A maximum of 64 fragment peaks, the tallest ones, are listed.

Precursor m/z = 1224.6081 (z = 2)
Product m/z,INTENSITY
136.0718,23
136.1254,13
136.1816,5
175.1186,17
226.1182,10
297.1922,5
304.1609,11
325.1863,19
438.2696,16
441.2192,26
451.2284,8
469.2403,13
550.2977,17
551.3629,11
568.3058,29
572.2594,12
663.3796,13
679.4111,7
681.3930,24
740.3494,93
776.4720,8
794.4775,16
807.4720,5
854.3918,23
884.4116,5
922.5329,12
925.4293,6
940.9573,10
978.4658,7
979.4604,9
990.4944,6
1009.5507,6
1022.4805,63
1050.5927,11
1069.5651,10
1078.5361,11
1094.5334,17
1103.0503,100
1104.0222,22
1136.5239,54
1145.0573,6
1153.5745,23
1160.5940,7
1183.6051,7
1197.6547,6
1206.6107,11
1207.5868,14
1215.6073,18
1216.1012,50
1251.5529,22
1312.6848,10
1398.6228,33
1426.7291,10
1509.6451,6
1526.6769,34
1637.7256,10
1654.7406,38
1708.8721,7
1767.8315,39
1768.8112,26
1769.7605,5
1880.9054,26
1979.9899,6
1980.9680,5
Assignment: AATPGAVILQQFDNPANPAMHER (99%)
Modified residues: none; Elemental formula: C106H166N32O33S; Monoisotopic mass: 2447.2016 Da; Error: +0.0 ppm; Bonds covered: 18 of 22; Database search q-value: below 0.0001; Precursor neutral mass: 2447.202 Da; Residues the ladder does not order: P4-A6, P18-A19
Ions assigned:
- 175.1186: y1 +R
- 304.1609: y2 +E
- 441.2192: y3 +H
- 572.2594: y4 +M
- 740.3494: y6 +PA
- 854.3918: y7 +N
- 925.4293: y8 +A
- 1022.4805: y9 +P
- 1136.5239: y10 +N
- 1251.5529: y11 +D
- 1398.6228: y12 +F
- 1526.6769: y13 +Q
- 1654.7406: y14 +Q
- 1767.8315: y15 +L
- 884.4116: y15^2
- 1880.9054: y16 +I
- 940.9573: y16^2
- 1979.9899: y17 +V
- 990.4944: y17^2
- 1103.0503: y20^2 +PGA
- 1153.5745: y21^2 +T
- 469.2403: b6
- 568.3058: b7 +V
- 681.3930: b8 +I
- 794.4775: b9 +L
- 922.5329: b10 +Q
- 1050.5927: b11 +Q
- 1197.6547: b12 +F
- 1312.6848: b13 +D
- 1426.7291: b14 +N
- 1708.8721: b17 +PAN
- 1509.6451: y13-NH3
- 1094.5334: y20-NH3^2
- 1145.0573: y21-NH3^2
- 226.1182: b3-H2O
- 451.2284: b6-H2O
- 550.2977: b7-H2O
- 663.3796: b8-H2O
- 776.4720: b9-H2O
- 1215.6073: precursor-H2O^2
- 1216.1012: precursor-NH3^2
- 325.1863: int. PGAV
- 438.2696: int. PGAVI

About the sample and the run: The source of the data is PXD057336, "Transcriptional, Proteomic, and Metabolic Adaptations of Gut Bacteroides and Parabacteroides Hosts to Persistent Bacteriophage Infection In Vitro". Protease used: trypsin. Setup: Orbitrap Exploris 480, HCD.